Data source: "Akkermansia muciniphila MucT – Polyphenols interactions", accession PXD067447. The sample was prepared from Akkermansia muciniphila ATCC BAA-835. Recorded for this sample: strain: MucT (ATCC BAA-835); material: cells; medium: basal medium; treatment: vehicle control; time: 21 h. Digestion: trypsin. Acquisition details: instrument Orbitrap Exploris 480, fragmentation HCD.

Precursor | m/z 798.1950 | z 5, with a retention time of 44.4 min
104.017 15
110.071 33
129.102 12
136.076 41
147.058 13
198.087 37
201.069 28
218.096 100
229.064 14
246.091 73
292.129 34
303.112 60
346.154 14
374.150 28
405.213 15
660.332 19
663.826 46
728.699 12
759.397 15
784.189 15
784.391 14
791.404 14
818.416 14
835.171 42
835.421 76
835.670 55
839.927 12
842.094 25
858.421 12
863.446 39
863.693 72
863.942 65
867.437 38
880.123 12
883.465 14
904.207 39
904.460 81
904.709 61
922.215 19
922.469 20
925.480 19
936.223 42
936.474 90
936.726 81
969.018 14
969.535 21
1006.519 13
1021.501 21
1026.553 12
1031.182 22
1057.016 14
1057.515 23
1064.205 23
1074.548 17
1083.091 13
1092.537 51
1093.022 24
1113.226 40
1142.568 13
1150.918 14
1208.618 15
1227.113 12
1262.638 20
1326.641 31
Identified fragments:
660.332: y6+
759.397: y7+
1021.501: y9+
1092.537: y10+
1326.641: y12+
663.826: y12++
867.437: y16++
1057.016: y20++
728.699: y21+++
1227.113: y24++
818.416: y24+++
1262.638: y25++
842.094: y25+++
925.480: y27+++
1031.182: y30+++
1064.205: y31+++
1113.226: y32+++
1150.918: y33+++
246.091: b2+
303.112: b3+
374.150: b4+
784.391: b23+++
129.102: y1-H2O+
858.421: y16-H2O++
218.096: a2+
346.154: a4+
292.129: int. GAY
405.213: int. GAYL
110.071: H immonium
136.076: Y immonium
1057.515: y20++ isotope
Sequence: AC(pam)GAYLFVDMAHIAGLVAGGQHPNPVPHADFVSSTTHK
Reliability: 75%
Not ruled out: n/a